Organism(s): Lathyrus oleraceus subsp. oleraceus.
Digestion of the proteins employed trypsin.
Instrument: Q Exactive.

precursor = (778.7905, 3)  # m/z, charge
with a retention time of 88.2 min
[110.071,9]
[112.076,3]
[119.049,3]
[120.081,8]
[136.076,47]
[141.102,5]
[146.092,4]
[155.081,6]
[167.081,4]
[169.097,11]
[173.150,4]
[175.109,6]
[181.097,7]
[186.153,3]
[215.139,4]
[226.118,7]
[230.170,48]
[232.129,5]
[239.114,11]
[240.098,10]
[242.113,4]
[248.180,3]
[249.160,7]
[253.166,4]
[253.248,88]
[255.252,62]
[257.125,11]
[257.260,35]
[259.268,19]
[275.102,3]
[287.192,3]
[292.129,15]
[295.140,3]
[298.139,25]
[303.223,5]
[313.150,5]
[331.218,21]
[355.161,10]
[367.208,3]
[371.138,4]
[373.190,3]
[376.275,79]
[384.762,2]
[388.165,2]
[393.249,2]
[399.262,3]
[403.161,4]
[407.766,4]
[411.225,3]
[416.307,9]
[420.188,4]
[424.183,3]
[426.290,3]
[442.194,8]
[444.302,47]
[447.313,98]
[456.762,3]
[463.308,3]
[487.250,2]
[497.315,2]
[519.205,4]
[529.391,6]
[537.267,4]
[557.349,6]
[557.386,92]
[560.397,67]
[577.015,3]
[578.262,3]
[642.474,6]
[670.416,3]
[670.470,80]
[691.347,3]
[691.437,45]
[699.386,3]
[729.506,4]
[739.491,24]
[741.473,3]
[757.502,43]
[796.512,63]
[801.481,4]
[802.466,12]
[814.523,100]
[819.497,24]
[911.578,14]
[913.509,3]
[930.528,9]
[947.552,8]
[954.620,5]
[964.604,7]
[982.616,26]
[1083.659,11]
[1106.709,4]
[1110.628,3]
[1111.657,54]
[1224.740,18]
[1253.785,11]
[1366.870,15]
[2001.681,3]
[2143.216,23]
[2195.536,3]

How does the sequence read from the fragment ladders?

At charge 3+, a precursor m/z of 778.7905 gives a neutral mass of 2333.350 Da.

y ladder from the C-terminus, baseline water + proton = 19.018:
y1 376.275: +357.257 = K(+229.16)
y2 447.313: +71.038 = A
y3 560.397: +113.084 = L/I
y4 691.437: +131.040 = M
y5 819.497: +128.060 = Q
y6 947.552: +128.055 = Q
Step from the last y ion to MH+: 1386.80 = unidentified residues

b-ion series, N-terminus onward, starting at 1.007 (a proton):
b1 331.218: +330.211 = T with the terminal +229.16
b2 444.302: +113.084 = L/I
b3 557.386: +113.084 = L/I
b4 670.470: +113.084 = L/I
b5 757.502: +87.032 = S
b6 814.523: +57.021 = G
b7 911.578: +97.055 = P
b8 982.616: +71.038 = A
b9 1111.657: +129.041 = E
b10 1224.740: +113.083 = L/I

b 1224.740 plus y 947.552 differs from the neutral mass plus two protons by 163.07 = Y

Result: (+229.16)-TILLSGPAELYQQMLAK(+229.16), 2333.343 Da (calculated). The masses do not tell L from I, so that choice is not read from the ladders.

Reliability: 99%
Identified fragments: b6 = 814.523; y2 = 447.313; b3 = 557.386; b4 = 670.470; y1 = 376.275; y3 = 560.397; b6-H2O = 796.512; b9 = 1111.657; tag ion = 230.170; immonium Y = 136.076; b2 = 444.302; y4 = 691.437; b5 = 757.502; b8 = 982.616; int. PAE = 298.139; y5 = 819.497; b5-H2O = 739.491; b1 = 331.218; b10 = 1224.740; int. YQ = 292.129; b7 = 911.578; y5-NH3 = 802.466; int. PA = 169.097; int. QQ = 257.125; a9 = 1083.659; int. GPAE = 355.161; y6-NH3 = 930.528; a2 = 416.307; y6 = 947.552; int. GPA = 226.118; b8-H2O = 964.604; a4 = 642.474; int. GP = 155.081; a3 = 529.391; a8 = 954.620; a1 = 303.223; int. PA-CO = 141.102; int. SGPA = 313.150; int. YQQ = 420.188; a5 = 729.506; int. SGP = 242.113; b2-H2O = 426.290; int. PAEL = 411.225; int. QML = 373.190; int. QQM = 388.165